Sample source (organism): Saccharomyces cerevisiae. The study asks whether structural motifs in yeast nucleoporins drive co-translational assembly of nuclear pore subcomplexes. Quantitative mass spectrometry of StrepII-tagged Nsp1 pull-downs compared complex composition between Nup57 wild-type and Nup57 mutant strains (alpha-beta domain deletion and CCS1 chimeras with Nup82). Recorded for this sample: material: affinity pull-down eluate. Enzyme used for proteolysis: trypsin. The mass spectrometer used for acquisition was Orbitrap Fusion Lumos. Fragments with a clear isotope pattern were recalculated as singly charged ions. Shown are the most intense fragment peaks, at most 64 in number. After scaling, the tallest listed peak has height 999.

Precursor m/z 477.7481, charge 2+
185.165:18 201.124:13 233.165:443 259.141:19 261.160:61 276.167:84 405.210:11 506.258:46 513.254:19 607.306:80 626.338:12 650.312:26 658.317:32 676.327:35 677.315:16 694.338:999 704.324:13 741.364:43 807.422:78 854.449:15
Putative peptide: FISTTETR
Reliability: 99%
Other possibilities: none in contention
Molecular formula: C41H67N11O15
Error: -0.2 ppm
Intensity explained: 91%
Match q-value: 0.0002
Neutral mass: 953.482 Da
Residues the ladder does not order: T7-R8
Ions assigned:
276.167 → y2
405.210 → y3
506.258 → y4
607.306 → y5
694.338 → y6
807.422 → y7
261.160 → b2
259.141 → y2-NH3
676.327 → y6-H2O
677.315 → y6-NH3
233.165 → a2
201.124 → internal IS